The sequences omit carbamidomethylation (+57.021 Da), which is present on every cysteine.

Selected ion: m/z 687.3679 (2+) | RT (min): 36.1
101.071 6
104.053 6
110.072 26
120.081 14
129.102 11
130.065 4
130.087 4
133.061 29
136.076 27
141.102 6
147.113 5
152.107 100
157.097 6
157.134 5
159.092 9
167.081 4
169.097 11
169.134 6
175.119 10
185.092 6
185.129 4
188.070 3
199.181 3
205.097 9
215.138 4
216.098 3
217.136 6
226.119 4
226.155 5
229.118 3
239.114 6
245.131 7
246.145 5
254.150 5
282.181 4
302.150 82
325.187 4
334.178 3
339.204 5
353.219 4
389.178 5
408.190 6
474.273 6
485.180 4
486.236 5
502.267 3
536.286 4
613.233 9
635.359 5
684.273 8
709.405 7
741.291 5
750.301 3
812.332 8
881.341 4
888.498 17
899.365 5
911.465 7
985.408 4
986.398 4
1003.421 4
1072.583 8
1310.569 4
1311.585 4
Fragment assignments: y1 205.097 | y2 302.150 | y3 389.178 | y4 486.236 | b2 226.155 | b4 536.286 | b5 635.359 | b7 888.498 | b9 1072.583 | VGK[+68.0262] internal 353.219 | PFY internal 408.190 | imm F 120.081 | imm Y 136.076 | imm W 159.092
Possible sequences:
1) KPFYVGK[+68.0262]PSPW, probability 0.90
Modified residues: crotonylation on K7
Calculated monoisotopic mass: 1372.7180 Da
Mass error: +2.4 ppm
Explained intensity: 33%
Species: Escherichia coli
Neutral mass: 1372.721 Da
Termini: one end was not made by the enzyme

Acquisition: The biological material was derived from Escherichia coli. Recorded for this sample: material: whole-cell protein; genotype: wild type; extract: crotonyl-lysine peptide enrichment. The proteins had been digested by trypsin. Acquisition details: instrument Q Exactive, fragmentation HCD.